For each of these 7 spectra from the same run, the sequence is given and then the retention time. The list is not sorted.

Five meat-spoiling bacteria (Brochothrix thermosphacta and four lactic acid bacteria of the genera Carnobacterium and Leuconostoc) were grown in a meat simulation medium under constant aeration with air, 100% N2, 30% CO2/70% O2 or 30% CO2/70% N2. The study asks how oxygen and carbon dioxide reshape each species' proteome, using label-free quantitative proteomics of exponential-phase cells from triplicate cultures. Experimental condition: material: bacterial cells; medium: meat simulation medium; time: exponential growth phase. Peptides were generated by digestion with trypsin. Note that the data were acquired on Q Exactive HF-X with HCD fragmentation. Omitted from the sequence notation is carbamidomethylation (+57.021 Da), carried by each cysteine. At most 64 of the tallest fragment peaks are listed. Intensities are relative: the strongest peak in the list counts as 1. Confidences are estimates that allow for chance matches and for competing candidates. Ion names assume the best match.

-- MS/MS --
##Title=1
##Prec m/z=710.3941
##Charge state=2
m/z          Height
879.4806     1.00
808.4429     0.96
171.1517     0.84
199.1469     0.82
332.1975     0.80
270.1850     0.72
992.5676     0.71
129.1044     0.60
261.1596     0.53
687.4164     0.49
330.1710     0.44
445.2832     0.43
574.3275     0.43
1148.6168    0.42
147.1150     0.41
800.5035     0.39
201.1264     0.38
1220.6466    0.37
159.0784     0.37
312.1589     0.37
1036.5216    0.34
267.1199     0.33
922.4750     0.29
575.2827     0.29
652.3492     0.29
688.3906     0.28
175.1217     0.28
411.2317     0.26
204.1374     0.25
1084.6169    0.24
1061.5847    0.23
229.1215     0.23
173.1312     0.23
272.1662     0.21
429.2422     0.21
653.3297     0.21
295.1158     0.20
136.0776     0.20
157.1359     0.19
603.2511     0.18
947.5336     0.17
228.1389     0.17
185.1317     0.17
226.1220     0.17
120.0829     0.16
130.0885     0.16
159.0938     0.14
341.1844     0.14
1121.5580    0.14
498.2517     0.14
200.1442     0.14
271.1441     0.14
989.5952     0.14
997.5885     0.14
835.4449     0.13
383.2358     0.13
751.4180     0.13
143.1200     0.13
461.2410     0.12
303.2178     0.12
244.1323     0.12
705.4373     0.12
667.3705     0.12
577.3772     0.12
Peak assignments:
y1 +K	147.1150
y2 +N	261.1596
y3 +A	332.1975
y4 +I	445.2832
y5 +E	574.3275
y6 +L	687.4164
y7 +L	800.5035
y8 +M(ox)	947.5336
y9 +N	1061.5847
y10 +S	1148.6168
b2 +TG	159.0784
b3 +L	272.1662
y1-H2O	129.1044
y1-NH3	130.0885
y2-NH3	244.1323
y9-CH4SO	997.5885
y10-CH4SO	1084.6169
b4-H2O	341.1844
b6-NH3	603.2511
Putative IDs:
1. TGLSNM(ox)LLEIANK (0.90)
Likely co-fragmented peptide: LDTVIAGVYNISR, charge 2, m/z 710.90; its peaks: y1 175.1217, b2 229.1215, b3 330.1710, b4 429.2422, y5 652.3492, y6 751.4180, y7 808.4429, y8 879.4806, y9 992.5676
tR = 52.3 min

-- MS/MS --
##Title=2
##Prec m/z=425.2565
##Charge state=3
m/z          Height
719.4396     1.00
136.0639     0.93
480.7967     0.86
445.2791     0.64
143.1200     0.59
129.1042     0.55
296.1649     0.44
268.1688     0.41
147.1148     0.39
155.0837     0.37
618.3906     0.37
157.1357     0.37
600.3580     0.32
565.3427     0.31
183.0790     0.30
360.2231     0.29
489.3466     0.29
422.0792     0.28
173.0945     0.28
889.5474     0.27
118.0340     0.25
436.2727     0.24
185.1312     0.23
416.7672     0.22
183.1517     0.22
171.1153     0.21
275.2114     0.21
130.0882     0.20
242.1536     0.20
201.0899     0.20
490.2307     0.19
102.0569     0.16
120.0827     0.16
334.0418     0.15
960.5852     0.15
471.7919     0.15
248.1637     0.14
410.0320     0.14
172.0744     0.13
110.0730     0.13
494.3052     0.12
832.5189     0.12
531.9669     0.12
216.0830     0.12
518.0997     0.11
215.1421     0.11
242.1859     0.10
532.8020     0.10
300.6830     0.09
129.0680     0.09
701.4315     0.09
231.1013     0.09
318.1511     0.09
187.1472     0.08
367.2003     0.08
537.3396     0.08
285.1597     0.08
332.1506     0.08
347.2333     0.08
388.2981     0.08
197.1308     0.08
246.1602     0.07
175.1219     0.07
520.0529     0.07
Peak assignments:
y1 +K	147.1148
y2 +K	275.2114
y3 +L	388.2981
y4 +T	489.3466
y5 +E	618.3906
y6 +T	719.4396
y6(2+)	360.2231
y7 +L	832.5189
y7(2+)	416.7672
y8 +G	889.5474
y8(2+)	445.2791
y9 +A	960.5852
y9(2+)	480.7967
y10(2+) +I	537.3396
b2 +EA	201.0899
y1-H2O	129.1042
y1-NH3	130.0882
y6-H2O	701.4315
y8-H2O(2+)	436.2727
y9-H2O(2+)	471.7919
b2-H2O	183.0790
b3-H2O	296.1649
b4-H2O	367.2003
a1	102.0569
a2	173.0945
int AG	129.0680
int GL-CO	143.1200
int AI-CO	157.1357
int GL	171.1153
int AI	185.1312
int LT-CO	187.1472
int LT-H2O	197.1308
int LT	215.1421
int TE	231.1013
int IAG	242.1536
int TET	332.1506
Putative IDs:
1. EAIAGLTETLKK (0.99)
tR = 42.0 min

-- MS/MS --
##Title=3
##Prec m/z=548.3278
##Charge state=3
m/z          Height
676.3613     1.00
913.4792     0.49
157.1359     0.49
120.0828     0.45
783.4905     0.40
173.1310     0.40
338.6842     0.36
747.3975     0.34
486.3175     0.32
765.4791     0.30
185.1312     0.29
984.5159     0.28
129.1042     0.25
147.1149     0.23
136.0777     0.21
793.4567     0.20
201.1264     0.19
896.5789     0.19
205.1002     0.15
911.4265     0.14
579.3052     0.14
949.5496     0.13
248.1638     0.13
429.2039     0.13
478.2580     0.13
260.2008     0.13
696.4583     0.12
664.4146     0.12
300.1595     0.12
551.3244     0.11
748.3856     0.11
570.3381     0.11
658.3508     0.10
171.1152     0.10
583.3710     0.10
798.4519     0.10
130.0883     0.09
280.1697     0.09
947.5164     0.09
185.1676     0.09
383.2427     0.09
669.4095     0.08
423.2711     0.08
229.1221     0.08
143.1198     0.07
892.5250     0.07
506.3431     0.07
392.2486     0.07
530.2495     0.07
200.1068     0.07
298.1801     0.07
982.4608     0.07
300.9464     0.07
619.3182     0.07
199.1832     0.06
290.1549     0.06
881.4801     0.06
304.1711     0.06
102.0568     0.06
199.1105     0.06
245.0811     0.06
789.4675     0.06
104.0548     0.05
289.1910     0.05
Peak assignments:
y1 +K	147.1149
y2 +T	248.1638
y4 +TE	478.2580
y5 +T	579.3052
y5(2+)	290.1549
y6 +P	676.3613
y6(2+)	338.6842
y7 +A	747.3975
y9 +SI	947.5164
b4	486.3175
b5 +P	583.3710
b6 +L	696.4583
b7 +S	783.4905
b7(2+)	392.2486
b8 +I	896.5789
y1-H2O	129.1042
y1-NH3	130.0883
y6-H2O	658.3508
b7-H2O	765.4791
b7-H2O(2+)	383.2427
int IA-CO	157.1359
int PT-CO	171.1152
int LS-CO	173.1310
int IA	185.1312
int PT	199.1105
int LS	201.1264
int PLS-H2O	280.1697
int PLS	298.1801
int PTT	300.1595
int PTTE	429.2039
int PTTET	530.2495
imm E	102.0568
imm M	104.0548
Putative IDs:
1. KLLMPLSIAPTTETK (0.99)
tR = 51.4 min

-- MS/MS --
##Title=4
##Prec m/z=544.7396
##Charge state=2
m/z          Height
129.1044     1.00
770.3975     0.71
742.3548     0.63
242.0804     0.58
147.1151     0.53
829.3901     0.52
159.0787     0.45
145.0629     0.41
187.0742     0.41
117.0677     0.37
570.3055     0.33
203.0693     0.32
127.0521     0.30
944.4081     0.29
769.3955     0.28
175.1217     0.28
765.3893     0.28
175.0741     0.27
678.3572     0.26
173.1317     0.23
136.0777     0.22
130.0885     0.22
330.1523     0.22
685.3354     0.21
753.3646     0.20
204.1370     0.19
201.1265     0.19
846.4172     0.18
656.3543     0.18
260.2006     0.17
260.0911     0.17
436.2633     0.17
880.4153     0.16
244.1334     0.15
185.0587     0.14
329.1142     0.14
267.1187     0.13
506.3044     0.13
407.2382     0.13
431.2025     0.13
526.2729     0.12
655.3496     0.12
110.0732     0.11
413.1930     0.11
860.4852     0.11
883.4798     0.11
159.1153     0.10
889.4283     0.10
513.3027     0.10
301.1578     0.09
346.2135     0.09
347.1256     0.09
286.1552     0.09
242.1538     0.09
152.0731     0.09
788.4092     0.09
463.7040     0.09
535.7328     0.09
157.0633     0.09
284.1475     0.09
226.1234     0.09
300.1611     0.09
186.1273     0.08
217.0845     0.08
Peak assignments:
y1 +K	147.1151
y2 +L	260.2006
y3 +M(ox)	407.2382
y4 +Y	570.3055
y5 +D	685.3354
y6 +G	742.3548
y7 +S	829.3901
y8 +D	944.4081
b2 +GS	145.0629
b3 +D	260.0911
b4 +S	347.1256
y1-H2O	129.1044
y1-NH3	130.0885
y4-CH4SO	506.3044
y6-CH4SO	678.3572
y7-CH4SO	765.3893
y8-CH4SO	880.4153
y8-H2O(2+)	463.7040
b2-H2O	127.0521
b3-H2O	242.0804
b4-H2O	329.1142
a2	117.0677
precursor-H2O(2+)	535.7328
imm Y	136.0777
Putative IDs:
1. GSDSGDYM(ox)LK (0.99)
tR = 30.0 min

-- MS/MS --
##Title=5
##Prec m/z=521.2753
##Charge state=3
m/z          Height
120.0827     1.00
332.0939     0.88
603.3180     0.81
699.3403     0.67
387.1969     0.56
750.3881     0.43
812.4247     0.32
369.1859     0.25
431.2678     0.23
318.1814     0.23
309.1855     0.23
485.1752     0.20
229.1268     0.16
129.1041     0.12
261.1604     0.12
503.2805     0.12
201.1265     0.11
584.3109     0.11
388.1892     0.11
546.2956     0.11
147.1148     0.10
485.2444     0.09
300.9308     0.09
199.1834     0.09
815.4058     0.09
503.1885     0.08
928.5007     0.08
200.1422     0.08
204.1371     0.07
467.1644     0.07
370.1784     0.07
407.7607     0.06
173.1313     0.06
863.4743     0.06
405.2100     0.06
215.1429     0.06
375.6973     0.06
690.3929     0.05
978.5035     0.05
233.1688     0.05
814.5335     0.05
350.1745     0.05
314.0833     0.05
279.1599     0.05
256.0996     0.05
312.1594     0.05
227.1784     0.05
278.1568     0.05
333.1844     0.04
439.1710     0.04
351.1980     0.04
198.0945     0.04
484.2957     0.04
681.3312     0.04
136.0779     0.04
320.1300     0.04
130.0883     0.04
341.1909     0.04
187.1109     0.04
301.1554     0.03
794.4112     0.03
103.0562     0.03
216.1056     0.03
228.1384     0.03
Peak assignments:
y1 +K	147.1148
y2 +G	204.1371
y3 +G	261.1604
y4 +G	318.1814
y5 +L	431.2678
y6 +D	546.2956
y7 +G	603.3180
y8 +F	750.3881
y8(2+)	375.6973
y9 +L	863.4743
y10 +D	978.5035
b3 +KGD	301.1554
b4 +S	388.1892
b5 +P	485.2444
b6 +V	584.3109
b7 +D	699.3403
b7(2+)	350.1745
b8 +L	812.4247
y1-H2O	129.1041
y1-NH3	130.0883
y2-NH3	187.1109
b4-H2O	370.1784
b7-H2O	681.3312
b8-H2O	794.4112
int LGG	228.1384
int PVD	312.1594
int FGD	320.1300
imm F	120.0827
Putative IDs:
1. KGDSPVDLFGDLGGGK (0.99)
tR = 53.7 min

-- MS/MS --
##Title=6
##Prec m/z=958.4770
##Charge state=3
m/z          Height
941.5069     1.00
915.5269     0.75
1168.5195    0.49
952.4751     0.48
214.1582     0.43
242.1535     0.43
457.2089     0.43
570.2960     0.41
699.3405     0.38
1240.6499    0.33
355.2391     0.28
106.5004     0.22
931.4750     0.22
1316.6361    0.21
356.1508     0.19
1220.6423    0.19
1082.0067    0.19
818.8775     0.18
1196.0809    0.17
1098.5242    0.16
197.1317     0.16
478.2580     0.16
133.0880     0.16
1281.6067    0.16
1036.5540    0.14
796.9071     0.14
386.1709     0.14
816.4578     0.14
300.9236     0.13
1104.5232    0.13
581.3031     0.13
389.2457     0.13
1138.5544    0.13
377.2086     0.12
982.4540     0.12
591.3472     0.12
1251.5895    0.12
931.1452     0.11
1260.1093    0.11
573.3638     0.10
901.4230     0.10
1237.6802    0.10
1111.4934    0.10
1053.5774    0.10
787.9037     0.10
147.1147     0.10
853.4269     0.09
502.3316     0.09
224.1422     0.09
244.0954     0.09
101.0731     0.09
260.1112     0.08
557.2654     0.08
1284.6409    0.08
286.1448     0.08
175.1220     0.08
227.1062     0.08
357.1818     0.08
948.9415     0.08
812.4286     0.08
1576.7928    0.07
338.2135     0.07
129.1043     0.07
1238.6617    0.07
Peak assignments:
y1 +K	147.1147
y3 +TE	377.2086
y4 +T	478.2580
y5 +L	591.3472
y8 +EM(ox)D	982.4540
y9 +E	1111.4934
y10 +G	1168.5195
y11 +I	1281.6067
y14(2+) +PEE	818.8775
y19(2+)	1082.0067
y20(2+) +L	1138.5544
y23(2+) +LQD	1316.6361
b2 +QL	242.1535
b3 +L	355.2391
b9	1053.5774
b11 +PS	1237.6802
b14(2+) +PEE	796.9071
y1-H2O	129.1043
y10-CH4SO	1104.5232
y22-NH3(2+)	1251.5895
y23-CH4SO(2+)	1284.6409
b2-H2O	224.1422
b3-NH3	338.2135
b5-NH3	581.3031
b9-NH3	1036.5540
b11-NH3	1220.6423
b14-H2O(2+)	787.9037
a1	101.0731
a2	214.1582
precursor-H2O(3+)	952.4751
int DLG	286.1448
int PEE	356.1508
int LQD	357.1818
Putative IDs:
1. QLLQDLGREPSPEEIGEEM(ox)DLTTEK (0.99)
tR = 50.5 min

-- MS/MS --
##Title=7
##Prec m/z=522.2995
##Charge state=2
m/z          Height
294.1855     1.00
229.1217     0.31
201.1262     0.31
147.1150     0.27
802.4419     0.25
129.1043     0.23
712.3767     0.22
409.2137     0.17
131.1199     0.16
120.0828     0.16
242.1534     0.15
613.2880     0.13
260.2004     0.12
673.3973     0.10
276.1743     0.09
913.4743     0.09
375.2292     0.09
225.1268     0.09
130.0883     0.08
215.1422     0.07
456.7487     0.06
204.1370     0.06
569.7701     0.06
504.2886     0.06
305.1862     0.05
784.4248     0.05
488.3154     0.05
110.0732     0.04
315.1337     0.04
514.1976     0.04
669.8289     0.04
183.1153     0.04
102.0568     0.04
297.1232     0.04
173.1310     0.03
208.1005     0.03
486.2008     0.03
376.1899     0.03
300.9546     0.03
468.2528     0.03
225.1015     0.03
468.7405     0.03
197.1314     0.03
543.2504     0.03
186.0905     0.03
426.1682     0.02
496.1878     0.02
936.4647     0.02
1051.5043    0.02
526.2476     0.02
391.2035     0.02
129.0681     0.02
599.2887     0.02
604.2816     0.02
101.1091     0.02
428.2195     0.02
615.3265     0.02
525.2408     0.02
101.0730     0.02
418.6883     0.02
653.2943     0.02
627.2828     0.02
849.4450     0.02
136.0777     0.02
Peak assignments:
y1 +K	147.1150
y2 +L	260.2004
y3 +D	375.2292
y4 +I	488.3154
y6 +GQ	673.3973
y7 +E	802.4419
b2 +LQ	242.1534
b4 +EG	428.2195
y1-H2O	129.1043
y1-NH3	130.0883
y7-H2O	784.4248
y8-NH3	913.4743
y8-H2O(2+)	456.7487
b2-NH3	225.1268
int QEG-H2O	297.1232
int QEG	315.1337
imm Q	101.0730
imm K	101.1091
imm E	102.0568
Putative IDs:
1. LQEGQIDLK (0.99)
Likely co-fragmented peptide: VEISSDSHPFYTGK, charge 3, m/z 522.93; its peaks: y2 204.1370, b2 229.1217, y3 305.1862, y4 468.2528, y5 615.3265, y6 712.3767, y8 936.4647, y9 1051.5043
tR = 38.5 min